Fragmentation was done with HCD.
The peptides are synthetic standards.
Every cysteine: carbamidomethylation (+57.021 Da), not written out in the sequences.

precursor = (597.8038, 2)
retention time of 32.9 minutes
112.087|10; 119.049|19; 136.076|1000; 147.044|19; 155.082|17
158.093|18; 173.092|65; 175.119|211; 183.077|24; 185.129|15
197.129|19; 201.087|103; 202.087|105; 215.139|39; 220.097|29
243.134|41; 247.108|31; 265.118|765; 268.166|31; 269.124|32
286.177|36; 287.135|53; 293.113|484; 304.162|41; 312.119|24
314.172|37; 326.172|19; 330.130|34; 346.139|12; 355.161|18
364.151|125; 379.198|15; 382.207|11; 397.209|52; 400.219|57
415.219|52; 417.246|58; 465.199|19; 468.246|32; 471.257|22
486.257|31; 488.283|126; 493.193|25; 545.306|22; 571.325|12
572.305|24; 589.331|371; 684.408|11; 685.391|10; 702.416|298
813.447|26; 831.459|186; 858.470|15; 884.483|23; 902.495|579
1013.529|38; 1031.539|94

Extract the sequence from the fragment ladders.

A precursor at m/z 597.8038 with charge 2+ means a neutral mass of 1193.593 Da.

Series: y; read from: C-terminus; start: water plus a proton (19.018):
y1 175.119: +156.101 = R
y2 304.162: +129.043 = E
y3 417.246: +113.084 = L/I
y4 488.283: +71.037 = A
y5 589.331: +101.048 = T
y6 702.416: +113.085 = L/I
y7 831.459: +129.043 = E
y8 902.495: +71.036 = A
y9 1031.539: +129.044 = E
From the end of the y ladder to the whole peptide (MH+): 163.06 = Y

b ladder from the N-terminus, baseline proton = 1.007:
b2 293.113: +292.106 = a gap (could be E + Y, in either order)
b3 364.151: +71.038 = A
b4 493.193: +129.042 = E

We match the spectrum to YEAEITALER, calculated mass 1193.593 Da. The mass differences alone cannot distinguish L from I.

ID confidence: almost certain
Fragment ions: y1 at 175.119, y2 at 304.162, y3 at 417.246, y4 at 488.283, y5 at 589.331, y6 at 702.416, y7 at 831.459, y8 at 902.495, y9 at 1031.539, b2 at 293.113, b3 at 364.151, b4 at 493.193, y1-NH3 at 158.093, y2-NH3 at 287.135, y3-NH3 at 400.219, y4-NH3 at 471.257, y5-H2O at 571.325, y5-NH3 at 572.305, y6-H2O at 684.408, y6-NH3 at 685.391, y7-H2O at 813.447, y8-H2O at 884.483, y9-H2O at 1013.529, b3-H2O at 346.139, a2 at 265.118, a4 at 465.199, internal TA-H2O at 155.082, internal TA at 173.092, internal EA-H2O at 183.077, internal AL at 185.129, internal IT-H2O at 197.129, internal EA at 201.087, internal IT at 215.139, internal EI at 243.134, internal ITA-H2O at 268.166, internal ITA at 286.177, internal EAE-H2O at 312.119, internal AEI at 314.172, internal EAE at 330.130, internal AEIT at 415.219, immonium R-NH3 at 112.087, immonium Y at 136.076